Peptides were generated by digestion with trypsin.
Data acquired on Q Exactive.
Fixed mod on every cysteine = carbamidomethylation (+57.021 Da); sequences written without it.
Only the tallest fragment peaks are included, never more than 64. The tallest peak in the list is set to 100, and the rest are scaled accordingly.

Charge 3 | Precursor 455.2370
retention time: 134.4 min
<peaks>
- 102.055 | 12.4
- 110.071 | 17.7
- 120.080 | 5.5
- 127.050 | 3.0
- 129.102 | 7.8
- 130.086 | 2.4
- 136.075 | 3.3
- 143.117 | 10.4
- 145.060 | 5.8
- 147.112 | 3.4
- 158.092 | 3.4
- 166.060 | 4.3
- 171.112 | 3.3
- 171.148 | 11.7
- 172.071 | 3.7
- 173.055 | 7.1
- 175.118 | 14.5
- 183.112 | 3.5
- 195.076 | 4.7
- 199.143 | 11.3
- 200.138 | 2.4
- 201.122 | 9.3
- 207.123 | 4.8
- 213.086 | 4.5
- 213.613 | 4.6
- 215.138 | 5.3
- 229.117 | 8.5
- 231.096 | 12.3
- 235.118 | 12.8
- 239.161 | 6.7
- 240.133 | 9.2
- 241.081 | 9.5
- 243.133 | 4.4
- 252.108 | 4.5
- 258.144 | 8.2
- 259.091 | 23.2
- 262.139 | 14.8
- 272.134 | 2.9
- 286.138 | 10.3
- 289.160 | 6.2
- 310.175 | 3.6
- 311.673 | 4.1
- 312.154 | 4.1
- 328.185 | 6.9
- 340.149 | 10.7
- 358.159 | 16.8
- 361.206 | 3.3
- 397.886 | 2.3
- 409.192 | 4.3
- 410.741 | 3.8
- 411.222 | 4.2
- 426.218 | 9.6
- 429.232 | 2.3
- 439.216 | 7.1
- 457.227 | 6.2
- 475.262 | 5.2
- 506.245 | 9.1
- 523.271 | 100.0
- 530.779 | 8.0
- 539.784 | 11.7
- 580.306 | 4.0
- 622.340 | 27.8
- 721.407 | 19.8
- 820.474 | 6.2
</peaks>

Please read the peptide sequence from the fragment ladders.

Neutral mass 1362.689 Da (precursor m/z 455.2370, 3+).

y series, C-terminal end first, starting from the mass of water plus a proton (19.018):
y1 175.118: +156.100 = R
y2 289.160: +114.042 = N
y3 426.218: +137.058 = H
y4 523.271: +97.053 = P
y5 622.340: +99.069 = V
y6 721.407: +99.067 = V
y7 820.474: +99.067 = V
Final y -> MH+: 543.22 = a stretch that the mass alone does not identify

Series: b; read from: N-terminus; start: a proton (1.007):
b2 173.055: +172.048 = a gap that could be D + G
b3 286.138: +113.083 = L/I

Joining the ladders at b 286.138 and y 820.474: 258.09 = maybe E + E

That gives [172.048 Da]L[258.09 Da]VVVPHNR; these steps do not settle the rest. L stands for leucine or isoleucine, which have the same mass.

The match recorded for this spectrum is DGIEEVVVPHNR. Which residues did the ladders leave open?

DG accounts for the 172.048 gap (calc. 172.048).
EE accounts for the 258.09 gap (calc. 258.085).
Peptide mass: 1362.689 Da (calculated).

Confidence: 99%
Peaks accounted for: [(523.271, "y4+"), (622.340, "y5+"), (259.091, "int(EE)"), (721.407, "y6+"), (110.071, "imm(H)"), (358.159, "int(EEV)"), (262.139, "y4++"), (175.118, "y1+"), (235.118, "int(PH)"), (102.055, "imm(E)"), (231.096, "int(EE-CO)"), (171.148, "int(VV-CO)"), (539.784, "y9++"), (199.143, "int(VV)"), (340.149, "int(EEV-H2O)"), (143.117, "int(GI-CO)"), (286.138, "b3+"), (426.218, "y3+"), (241.081, "int(EE-H2O)"), (201.122, "int(EV-CO)"), (506.245, "y4-NH3+"), (229.117, "int(EV)"), (258.144, "a3+"), (530.779, "y9-H2O++"), (173.055, "b2+"), (328.185, "int(EVV)"), (820.474, "y7+"), (289.160, "y2+"), (457.227, "int(EEVV)"), (145.060, "a2+"), (215.138, "int(IE-CO)"), (475.262, "y8++"), (207.123, "int(PH-CO)"), (213.613, "y3++"), (252.108, "int(HN)"), (243.133, "int(IE)"), (409.192, "y3-NH3+"), (311.673, "y5++"), (410.741, "y7++"), (310.175, "int(EVV-H2O)"), (158.092, "y1-NH3+"), (171.112, "int(GI)"), (361.206, "y6++"), (272.134, "y2-NH3+"), (397.886, "y10+++")]